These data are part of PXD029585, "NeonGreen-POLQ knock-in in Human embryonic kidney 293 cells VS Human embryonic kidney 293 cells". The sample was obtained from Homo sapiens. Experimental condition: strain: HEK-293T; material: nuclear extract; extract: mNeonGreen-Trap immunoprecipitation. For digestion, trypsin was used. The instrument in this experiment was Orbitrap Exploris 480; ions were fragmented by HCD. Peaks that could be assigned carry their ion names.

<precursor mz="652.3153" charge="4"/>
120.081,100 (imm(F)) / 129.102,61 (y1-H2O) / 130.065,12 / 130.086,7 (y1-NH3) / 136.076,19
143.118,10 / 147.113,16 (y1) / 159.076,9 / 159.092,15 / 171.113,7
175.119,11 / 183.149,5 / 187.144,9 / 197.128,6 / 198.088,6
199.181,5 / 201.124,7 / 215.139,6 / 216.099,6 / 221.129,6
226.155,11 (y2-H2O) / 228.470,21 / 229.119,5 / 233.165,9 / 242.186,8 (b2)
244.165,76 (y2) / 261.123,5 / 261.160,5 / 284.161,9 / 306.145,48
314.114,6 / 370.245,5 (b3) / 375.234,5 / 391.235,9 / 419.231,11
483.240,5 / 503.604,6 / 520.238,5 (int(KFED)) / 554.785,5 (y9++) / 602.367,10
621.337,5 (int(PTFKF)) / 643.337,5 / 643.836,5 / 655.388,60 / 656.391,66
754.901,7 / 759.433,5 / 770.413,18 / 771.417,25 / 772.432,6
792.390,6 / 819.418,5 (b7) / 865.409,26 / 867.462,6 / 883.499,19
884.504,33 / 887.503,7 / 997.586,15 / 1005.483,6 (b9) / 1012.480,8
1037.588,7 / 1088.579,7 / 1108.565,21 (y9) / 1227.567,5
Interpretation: LKQMFGNADMNTFPTFKFEDPK
Conf.: 90%
Lower-ranked matches: n/a
Modified residues: none | Matched intensity: 35% | Bond coverage: 7 of 21 | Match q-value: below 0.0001 | Source protein: ATP synthase peripheral stalk subunit F6, mitochondrial (ATP5PF, P18859) | Position in protein: 78-99 | Species: Homo sapiens | Neutral mass: 2605.232 Da | Order not fixed by the main ion series: L1-K2, M4-N7, A8-D9, M10-F13, P14-D20